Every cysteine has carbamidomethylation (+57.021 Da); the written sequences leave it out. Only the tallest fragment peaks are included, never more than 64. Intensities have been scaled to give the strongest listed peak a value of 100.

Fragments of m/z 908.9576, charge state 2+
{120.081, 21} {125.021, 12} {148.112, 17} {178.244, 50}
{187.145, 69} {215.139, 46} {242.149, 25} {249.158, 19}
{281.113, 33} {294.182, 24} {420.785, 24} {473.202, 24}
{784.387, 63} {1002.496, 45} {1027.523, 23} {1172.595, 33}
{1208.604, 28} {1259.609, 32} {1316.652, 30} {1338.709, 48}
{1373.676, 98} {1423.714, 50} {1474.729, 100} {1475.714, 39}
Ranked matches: no peptide assigned
Measured neutral mass: 1815.901 Da

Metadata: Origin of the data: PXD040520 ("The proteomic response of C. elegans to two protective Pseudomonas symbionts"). The sample comes from Caenorhabditis elegans. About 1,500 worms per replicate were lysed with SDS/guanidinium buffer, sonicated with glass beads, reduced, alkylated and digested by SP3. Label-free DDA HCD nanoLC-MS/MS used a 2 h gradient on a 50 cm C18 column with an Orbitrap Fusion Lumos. Sample conditions: material: whole body; genotype: wild type; treatment: Pseudomonas lurida MYb11; time: 12 h post L4 (young adult); medium: peptone-free medium plates. Proteins were digested with trypsin. Instrument used: Orbitrap Fusion Lumos. Fragmentation used: HCD.